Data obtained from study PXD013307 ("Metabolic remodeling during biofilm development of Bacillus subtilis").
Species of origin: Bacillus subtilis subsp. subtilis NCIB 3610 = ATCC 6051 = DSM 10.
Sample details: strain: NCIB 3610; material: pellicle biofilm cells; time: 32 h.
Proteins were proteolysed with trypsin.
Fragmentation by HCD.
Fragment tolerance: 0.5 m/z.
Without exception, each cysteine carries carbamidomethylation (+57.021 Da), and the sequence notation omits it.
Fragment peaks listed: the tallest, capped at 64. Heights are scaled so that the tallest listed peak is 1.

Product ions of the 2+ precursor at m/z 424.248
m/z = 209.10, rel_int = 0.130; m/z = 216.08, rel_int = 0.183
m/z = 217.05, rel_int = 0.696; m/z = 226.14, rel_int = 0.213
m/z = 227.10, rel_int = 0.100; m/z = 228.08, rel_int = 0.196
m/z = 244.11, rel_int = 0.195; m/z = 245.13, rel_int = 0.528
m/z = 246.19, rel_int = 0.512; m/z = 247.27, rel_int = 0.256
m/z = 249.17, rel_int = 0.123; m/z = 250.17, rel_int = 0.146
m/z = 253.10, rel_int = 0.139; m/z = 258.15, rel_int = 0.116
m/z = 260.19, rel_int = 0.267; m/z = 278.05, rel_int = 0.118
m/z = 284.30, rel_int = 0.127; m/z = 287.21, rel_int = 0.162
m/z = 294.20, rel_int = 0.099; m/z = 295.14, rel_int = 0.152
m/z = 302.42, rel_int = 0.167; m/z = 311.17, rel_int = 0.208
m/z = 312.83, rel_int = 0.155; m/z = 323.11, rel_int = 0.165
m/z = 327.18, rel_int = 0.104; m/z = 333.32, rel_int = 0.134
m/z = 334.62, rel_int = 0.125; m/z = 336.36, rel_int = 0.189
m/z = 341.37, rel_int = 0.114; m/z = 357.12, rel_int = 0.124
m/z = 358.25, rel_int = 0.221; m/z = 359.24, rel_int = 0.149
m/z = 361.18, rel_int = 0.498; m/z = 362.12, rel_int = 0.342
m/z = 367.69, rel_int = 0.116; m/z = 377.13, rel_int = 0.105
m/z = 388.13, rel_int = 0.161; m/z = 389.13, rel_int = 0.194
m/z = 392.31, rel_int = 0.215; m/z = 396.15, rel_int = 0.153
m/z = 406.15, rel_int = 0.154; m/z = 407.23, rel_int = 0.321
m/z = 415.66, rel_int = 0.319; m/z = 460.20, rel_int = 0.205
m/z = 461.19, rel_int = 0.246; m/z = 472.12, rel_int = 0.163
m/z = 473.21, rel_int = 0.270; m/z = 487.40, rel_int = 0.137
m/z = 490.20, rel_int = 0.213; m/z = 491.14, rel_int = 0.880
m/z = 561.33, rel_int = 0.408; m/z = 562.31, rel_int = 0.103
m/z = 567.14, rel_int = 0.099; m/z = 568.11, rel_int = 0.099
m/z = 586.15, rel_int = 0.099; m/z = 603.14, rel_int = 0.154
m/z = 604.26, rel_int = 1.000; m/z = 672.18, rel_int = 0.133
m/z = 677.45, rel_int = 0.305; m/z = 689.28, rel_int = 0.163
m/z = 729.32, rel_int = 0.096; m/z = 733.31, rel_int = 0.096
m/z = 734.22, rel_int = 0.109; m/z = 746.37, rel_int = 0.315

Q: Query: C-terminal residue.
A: That is lysine (K).

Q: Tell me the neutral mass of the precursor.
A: 846.481 Da, from (m/z − 1.00728) × 2.

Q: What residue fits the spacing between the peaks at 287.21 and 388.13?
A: The interval measures 100.92 and matches threonine (T), residue mass 101.05.

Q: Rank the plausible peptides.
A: TGQTVTLK (near certain)

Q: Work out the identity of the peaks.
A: 260.19 = y2+ | 287.21 = b3+ | 361.18 = y3+ | 388.13 = b4+ | 415.66 = precursor-H2O++ | 460.20 = y4+ | 561.33 = y5+ | 562.31 = y5+ M+1 | 689.28 = y6+ | 729.32 = y7-NH3+ | 746.37 = y7+

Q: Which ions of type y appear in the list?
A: y2, y3, y4, y5, y6 and y7.